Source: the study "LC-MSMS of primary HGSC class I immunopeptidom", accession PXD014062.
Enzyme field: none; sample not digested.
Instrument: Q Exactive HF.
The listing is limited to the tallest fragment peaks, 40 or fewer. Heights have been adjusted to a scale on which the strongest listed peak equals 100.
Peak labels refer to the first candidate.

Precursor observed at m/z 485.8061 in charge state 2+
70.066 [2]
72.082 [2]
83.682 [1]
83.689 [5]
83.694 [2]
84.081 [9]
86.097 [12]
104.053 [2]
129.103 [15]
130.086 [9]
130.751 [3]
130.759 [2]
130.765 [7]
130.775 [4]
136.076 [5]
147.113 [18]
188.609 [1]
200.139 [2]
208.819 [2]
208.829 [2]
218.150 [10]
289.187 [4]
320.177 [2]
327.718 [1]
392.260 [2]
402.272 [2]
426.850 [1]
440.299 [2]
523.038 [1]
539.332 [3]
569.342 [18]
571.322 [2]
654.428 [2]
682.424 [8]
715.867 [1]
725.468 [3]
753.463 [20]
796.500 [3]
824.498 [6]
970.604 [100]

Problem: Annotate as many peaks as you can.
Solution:
147.113 → y1 +K
218.150 → y2 +A
289.187 → y3 +A
402.272 → y4 +I
440.299 → b4
569.342 → b5 +E
682.424 → b6 +I
753.463 → b7 +A
824.498 → b8 +A
129.103 → y1-H2O
130.086 → y1-NH3
200.139 → y2-H2O
654.428 → a6
725.468 → a7
796.500 → a8
970.604 → p
72.082 → Imm-V
84.081 → Imm-K-NH3
86.097 → Imm-L/I

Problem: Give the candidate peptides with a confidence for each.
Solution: ARLVEIAAK
Match confidence: 0.99

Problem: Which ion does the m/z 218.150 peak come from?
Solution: Peak m/z 218.150 -> y2: the last 2 residues (AK), charge 1+.

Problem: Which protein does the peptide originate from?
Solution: Peroxisomal acyl-coenzyme A oxidase 1 (ACOX1, Q15067), residues 492 to 500.